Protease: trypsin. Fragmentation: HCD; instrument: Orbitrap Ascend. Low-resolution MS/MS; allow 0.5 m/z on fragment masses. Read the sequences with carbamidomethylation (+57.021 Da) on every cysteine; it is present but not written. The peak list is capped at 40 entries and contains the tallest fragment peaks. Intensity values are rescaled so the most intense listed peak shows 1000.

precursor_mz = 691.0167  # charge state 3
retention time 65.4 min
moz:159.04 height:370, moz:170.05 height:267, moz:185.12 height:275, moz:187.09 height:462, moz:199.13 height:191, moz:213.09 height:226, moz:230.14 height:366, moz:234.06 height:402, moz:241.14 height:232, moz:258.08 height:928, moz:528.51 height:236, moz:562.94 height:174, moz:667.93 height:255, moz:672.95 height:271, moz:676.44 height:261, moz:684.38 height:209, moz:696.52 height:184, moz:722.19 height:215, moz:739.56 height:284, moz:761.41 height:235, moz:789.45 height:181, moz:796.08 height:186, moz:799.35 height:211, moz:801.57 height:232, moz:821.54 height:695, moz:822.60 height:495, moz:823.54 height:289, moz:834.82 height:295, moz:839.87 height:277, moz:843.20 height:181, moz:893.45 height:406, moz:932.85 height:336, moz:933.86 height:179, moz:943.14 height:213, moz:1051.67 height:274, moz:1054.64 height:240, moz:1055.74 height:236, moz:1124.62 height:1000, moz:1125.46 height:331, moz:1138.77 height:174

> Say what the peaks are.
- y1 +R[Label:13C(6)15N(4)], 185.12
- y5, 684.38
- y6 +D, 799.35
- y9 +PDI, 1124.62
- y9(2+), 562.94
- y12(2+) +FNK[Label:13C(6)15N(2)], 761.41
- y13(2+) +Y, 843.20
- y14(2+) +T, 893.45
- y15(2+) +V, 943.14
- a2, 258.08
- imm. W, 159.04
- y9 M+1, 1125.46

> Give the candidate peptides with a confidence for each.
WVTYFNK[Label:13C(6)15N(2)]PDIDAWELR[Label:13C(6)15N(4)] 99%

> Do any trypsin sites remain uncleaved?
No site was missed.